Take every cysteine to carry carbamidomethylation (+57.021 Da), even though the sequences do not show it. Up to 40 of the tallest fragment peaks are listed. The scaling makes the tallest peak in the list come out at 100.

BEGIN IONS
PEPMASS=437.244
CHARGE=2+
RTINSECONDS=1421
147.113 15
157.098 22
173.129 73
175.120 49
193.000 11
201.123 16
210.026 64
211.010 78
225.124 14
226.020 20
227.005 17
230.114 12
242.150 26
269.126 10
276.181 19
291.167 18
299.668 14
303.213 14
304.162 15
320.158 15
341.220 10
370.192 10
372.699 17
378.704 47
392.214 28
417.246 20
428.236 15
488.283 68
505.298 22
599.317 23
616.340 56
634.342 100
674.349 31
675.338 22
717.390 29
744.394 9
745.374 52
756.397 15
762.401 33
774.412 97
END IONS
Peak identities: 175.120 y1; 304.162 y2; 417.246 y3; 488.283 y4; 616.340 y5; 717.390 y6; 774.412 y7; 157.098 b2; 599.317 y5-NH3; 299.668 y5-H2O^2; 756.397 y7-H2O; 378.704 y7-H2O^2; 428.236 p-H2O^2
Shortlist:
  VGTQALER (prob. 99%)
Modifications: none; Explained intensity: 38%; Cleavages seen: 7 of 7; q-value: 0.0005; Precursor neutral mass: 872.473 Da; Order not shown by the fragments: none

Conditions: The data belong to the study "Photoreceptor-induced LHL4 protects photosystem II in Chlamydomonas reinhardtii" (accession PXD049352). Biological source: Chlamydomonas reinhardtii. The digest was prepared with trypsin. Which instrument? Orbitrap Exploris 480.